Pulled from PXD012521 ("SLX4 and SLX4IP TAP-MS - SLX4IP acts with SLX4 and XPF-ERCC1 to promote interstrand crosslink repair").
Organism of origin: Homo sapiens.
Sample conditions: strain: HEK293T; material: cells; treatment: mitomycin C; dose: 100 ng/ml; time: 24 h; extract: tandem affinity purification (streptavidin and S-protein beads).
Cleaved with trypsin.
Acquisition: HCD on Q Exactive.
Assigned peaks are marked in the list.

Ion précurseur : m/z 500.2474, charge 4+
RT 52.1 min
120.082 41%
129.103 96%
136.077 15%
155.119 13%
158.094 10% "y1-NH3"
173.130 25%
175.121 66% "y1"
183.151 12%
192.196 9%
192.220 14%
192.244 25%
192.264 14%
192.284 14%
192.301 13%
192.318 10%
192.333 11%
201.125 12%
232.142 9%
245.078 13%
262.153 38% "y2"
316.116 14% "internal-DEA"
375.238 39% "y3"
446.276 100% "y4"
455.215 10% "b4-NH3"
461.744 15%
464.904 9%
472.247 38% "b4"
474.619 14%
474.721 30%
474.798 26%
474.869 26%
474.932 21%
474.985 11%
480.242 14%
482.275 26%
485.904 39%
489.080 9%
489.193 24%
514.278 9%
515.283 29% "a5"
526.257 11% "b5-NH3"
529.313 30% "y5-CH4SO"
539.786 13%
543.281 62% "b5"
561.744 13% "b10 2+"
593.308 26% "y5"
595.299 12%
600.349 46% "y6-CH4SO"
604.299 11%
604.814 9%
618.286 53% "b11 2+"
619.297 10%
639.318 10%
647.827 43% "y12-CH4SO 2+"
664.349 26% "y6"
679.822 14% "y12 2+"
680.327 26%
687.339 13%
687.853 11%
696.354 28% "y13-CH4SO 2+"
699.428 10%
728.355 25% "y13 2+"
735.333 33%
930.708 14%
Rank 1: KVDEAPSEDLLVAM[Oxidation]ALSR, carrying a calcium ion in place of two protons (+37.947 Da) at an undetermined site, 90%
Protein match: Structure-specific endonuclease subunit SLX4 (SLX4, Q8IY92)
Location: 412-429
Measured neutral mass: 1996.960 Da